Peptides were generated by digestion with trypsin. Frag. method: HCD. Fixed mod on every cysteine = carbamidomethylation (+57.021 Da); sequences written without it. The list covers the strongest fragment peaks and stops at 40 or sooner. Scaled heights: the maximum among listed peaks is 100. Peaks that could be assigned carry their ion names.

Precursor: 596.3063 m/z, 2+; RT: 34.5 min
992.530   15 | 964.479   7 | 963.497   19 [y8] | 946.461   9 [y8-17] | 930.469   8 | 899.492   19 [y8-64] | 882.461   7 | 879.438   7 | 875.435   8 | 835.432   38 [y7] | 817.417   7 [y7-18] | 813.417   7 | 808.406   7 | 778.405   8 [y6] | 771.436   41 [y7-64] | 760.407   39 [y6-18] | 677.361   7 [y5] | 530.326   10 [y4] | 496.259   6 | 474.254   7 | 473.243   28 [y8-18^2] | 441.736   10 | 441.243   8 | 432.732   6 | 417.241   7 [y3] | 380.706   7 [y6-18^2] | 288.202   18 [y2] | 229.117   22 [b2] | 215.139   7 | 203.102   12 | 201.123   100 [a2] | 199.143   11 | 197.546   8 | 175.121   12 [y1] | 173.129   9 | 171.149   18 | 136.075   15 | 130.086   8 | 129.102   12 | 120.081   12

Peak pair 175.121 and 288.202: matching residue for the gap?
The peaks are 113.081 apart, matching leucine or isoleucine (L/I) with residue mass 113.084.

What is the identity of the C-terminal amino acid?
R = arginine.

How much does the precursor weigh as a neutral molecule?
Computed: 1190.598 Da. Method: (m/z − 1.00728) × 2.

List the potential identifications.
DIQGTM[Oxidation]LELR (99%)

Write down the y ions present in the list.
y1, y2, y3, y4, y5, y6, y7 and y8.

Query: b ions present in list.
b2.

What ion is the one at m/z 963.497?
m/z 963.497 is labelled y8, which refers to the last 8 residues (QGTMLELR), charge 1+.

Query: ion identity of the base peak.
The ion observed at m/z 201.123 is a2. It represents the first 2 residues (DI), charge 1+, minus CO.